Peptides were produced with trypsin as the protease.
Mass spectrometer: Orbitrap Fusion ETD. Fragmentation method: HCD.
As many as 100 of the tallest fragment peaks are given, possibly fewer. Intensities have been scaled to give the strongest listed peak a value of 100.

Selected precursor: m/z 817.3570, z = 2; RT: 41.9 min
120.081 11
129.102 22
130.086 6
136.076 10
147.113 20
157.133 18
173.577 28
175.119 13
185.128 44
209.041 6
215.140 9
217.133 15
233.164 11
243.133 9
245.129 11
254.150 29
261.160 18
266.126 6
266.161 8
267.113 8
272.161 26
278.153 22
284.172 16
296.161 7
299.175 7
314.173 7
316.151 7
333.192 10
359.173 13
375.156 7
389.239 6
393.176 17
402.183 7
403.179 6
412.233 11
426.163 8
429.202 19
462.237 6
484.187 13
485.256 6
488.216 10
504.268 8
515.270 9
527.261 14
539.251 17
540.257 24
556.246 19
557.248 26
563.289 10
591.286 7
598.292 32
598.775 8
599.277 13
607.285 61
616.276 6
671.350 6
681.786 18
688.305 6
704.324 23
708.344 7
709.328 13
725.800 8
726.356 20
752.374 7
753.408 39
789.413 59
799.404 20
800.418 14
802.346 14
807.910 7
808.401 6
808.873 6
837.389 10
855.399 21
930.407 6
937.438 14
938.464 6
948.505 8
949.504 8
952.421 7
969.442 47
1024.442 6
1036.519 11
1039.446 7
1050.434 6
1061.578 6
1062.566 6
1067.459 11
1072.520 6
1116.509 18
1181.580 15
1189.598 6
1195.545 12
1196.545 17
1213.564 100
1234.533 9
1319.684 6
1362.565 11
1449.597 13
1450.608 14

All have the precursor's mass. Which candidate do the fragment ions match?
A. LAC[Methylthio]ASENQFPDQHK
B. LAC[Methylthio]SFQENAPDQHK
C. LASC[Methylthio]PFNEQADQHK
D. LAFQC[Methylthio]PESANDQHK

Best fit: C

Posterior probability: 99%
Annotated peaks: 147.11: y1 | 284.17: y2 | 412.23: y3 | 527.26: y4 | 598.29: y5 | 726.36: y6 | 855.40: y7 | 969.44: y8 | 1116.51: y9 | 1213.56: y10 | 607.29: y10²⁺ | 1362.57: y11 | 681.79: y11²⁺ | 1449.60: y12 | 185.13: b2 | 272.16: b3 | 129.10: y1-H2O | 130.09: y1-NH3 | 266.16: y2-H2O | 708.34: y6-H2O | 709.33: y6-NH3 | 837.39: y7-H2O | 952.42: y8-NH3 | 1195.55: y10-H2O | 1196.55: y10-NH3 | 598.78: y10-NH3²⁺ | 254.15: b3-H2O | 157.13: a2 | 217.13: internal-PF-CO | 245.13: internal-PF | 266.13: internal-QH | 359.17: internal-PFN | 488.22: internal-PFNE | 616.28: internal-PFNEQ | 120.08: immonium F | 1450.61: y12 13C